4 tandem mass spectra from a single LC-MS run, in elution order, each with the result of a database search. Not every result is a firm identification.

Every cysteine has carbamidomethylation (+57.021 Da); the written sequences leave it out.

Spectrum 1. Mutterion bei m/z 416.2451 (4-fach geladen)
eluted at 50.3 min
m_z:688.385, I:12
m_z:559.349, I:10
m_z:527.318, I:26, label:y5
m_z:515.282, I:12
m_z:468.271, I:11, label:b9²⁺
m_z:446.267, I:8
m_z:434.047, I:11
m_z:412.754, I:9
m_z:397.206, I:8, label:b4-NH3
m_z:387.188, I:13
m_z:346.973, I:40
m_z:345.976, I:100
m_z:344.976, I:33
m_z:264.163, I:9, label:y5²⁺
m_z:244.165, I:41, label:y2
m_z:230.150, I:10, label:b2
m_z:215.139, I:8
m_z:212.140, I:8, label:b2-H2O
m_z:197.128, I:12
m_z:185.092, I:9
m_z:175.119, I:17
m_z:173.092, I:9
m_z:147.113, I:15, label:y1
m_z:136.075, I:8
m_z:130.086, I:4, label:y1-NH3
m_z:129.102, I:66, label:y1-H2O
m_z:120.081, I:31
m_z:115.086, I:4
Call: KTPSKPPAQLSPSVPK (prob. 90%)
Chemical formula: C75H128N20O22; Theoretical neutral mass: 1660.9512 Da; Cleavages seen: 5 of 15

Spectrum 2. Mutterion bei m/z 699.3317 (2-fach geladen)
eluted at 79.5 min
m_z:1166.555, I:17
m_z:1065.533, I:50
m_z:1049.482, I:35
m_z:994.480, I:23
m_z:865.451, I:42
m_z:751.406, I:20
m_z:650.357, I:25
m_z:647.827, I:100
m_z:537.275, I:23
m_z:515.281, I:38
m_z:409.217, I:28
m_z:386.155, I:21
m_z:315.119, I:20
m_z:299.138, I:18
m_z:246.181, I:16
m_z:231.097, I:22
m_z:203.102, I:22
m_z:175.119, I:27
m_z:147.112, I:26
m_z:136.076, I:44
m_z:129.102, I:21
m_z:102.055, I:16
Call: no reliable match

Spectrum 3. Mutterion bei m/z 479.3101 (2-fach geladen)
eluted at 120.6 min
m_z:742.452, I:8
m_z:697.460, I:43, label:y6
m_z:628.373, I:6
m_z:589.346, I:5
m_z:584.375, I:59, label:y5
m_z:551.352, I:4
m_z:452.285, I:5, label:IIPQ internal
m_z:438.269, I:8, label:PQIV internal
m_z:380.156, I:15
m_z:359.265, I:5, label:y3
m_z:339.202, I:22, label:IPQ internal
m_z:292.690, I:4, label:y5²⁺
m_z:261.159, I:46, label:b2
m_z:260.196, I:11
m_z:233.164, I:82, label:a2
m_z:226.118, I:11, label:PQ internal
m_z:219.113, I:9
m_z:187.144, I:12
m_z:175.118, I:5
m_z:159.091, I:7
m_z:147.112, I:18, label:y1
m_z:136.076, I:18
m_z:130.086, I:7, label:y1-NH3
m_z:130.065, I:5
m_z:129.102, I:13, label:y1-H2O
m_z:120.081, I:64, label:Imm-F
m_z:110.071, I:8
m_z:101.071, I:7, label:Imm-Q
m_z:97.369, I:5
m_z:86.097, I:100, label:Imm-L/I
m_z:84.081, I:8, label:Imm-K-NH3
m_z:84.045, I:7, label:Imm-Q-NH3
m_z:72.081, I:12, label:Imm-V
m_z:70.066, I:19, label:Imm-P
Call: FIIPQIVK (prob. 60%)

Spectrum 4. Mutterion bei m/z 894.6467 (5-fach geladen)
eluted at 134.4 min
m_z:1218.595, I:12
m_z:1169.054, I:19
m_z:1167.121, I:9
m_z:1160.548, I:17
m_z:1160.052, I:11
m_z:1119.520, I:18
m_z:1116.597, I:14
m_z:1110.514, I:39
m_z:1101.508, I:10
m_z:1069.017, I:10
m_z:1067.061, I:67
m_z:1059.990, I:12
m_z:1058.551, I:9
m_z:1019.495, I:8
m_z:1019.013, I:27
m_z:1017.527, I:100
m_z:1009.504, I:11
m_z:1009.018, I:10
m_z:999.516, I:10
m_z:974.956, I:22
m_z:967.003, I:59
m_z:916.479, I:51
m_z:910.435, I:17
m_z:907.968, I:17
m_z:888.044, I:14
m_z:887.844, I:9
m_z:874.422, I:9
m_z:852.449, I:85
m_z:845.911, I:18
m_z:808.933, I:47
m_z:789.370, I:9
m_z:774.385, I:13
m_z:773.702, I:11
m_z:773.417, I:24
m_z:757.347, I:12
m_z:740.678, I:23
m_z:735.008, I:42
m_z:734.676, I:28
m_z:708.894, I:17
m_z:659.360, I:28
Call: no peptide assigned

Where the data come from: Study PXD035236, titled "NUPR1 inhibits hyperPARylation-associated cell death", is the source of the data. The sample was taken from Homo sapiens. The sample: strain: MiaPaCa-2; material: cell lysate immunoprecipitate; genotype: Flag-NUPR1 overexpression; treatment: glucose starvation; time: 24 h; extract: anti-Flag immunoprecipitation. Proteins were digested with trypsin. Instrument: Q Exactive Plus; fragmentation: HCD.